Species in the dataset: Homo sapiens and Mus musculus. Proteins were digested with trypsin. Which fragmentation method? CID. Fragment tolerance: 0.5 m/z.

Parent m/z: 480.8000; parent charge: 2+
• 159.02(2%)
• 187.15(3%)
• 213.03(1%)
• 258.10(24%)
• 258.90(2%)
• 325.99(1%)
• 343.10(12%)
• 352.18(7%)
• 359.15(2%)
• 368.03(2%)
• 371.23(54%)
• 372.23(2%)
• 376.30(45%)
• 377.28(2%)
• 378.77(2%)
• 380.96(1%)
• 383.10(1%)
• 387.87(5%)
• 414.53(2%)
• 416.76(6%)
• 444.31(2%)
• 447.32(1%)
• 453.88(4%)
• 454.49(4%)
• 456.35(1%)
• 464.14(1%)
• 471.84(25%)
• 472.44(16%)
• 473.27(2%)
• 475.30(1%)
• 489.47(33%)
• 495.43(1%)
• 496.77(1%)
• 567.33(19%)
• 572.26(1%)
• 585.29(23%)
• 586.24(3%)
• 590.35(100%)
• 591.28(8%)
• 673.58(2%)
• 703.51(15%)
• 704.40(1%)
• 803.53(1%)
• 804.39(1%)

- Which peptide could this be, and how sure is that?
  DAAITLK(+229.16)
Est. probability: 99%

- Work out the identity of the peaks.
  376.30 -> y1; 489.47 -> y2; 590.35 -> y3; 703.51 -> y4; 352.18 -> y4^2; 387.87 -> y5^2; 187.15 -> b2; 258.10 -> b3; 371.23 -> b4; 585.29 -> b6; 454.49 -> b5-H2O; 567.33 -> b6-H2O; 343.10 -> a4 or y4-H2O^2; 471.84 -> parent-H2O^2; 372.23 -> b4 13C; 377.28 -> y1 13C; 586.24 -> b6 13C; 591.28 -> y3 13C; 704.40 -> y4 13C

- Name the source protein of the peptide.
  Rho GTPase-activating protein 1 (ARHGAP1, Q07960, Homo sapiens), residues 405 to 411; it is shared, with other genes numbering 1.

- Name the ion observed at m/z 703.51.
  m/z 703.51 is assigned as y4, that is, the last 4 residues (ITLK), charge 1+.